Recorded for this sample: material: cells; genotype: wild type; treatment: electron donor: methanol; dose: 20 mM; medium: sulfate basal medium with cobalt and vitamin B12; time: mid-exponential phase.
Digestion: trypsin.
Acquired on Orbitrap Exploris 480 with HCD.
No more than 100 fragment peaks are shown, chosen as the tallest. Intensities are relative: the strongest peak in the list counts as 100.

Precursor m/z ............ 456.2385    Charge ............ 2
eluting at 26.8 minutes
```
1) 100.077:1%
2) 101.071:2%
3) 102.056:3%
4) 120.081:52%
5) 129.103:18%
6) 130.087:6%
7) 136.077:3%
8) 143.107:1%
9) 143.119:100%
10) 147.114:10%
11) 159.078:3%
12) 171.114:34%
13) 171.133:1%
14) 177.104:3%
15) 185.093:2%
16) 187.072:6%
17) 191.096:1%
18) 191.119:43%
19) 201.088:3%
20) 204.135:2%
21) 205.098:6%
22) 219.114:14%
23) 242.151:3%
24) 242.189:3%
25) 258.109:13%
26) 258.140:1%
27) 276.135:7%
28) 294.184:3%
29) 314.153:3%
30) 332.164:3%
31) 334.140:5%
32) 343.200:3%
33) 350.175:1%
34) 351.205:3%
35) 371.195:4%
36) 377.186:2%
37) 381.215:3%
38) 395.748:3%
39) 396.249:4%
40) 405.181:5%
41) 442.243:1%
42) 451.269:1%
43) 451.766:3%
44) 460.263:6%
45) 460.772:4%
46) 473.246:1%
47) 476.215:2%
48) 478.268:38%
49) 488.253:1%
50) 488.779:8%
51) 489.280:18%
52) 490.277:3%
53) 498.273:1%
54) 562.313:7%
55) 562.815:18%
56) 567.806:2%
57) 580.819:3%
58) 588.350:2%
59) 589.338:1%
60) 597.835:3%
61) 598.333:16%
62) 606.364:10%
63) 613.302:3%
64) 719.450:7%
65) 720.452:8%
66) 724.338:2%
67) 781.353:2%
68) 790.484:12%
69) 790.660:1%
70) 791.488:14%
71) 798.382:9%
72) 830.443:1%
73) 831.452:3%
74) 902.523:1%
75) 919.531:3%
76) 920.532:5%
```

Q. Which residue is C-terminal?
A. Residue: lysine (K).

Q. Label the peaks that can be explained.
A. y1 +K 147.11, y2 +G 204.14, y3 +F 351.21, y4 +F 498.27, y5 +D 613.30, y7 +GQ 798.38, b2 +LG 171.11, y1-H2O 129.10, y1-NH3 130.09, y6-NH3 724.34, y7-NH3 781.35, a2 143.12, Q immonium 101.07, F immonium 120.08

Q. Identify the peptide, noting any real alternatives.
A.
  LGQDFFGK (prob. 99%)
Apparently also in the isolation window: AVAFGEALKPSFK (3+), giving b3 242.15, y2 294.18, y3 381.22, y4 478.27, y5 606.36, y6 719.45, y7 790.48, y8 919.53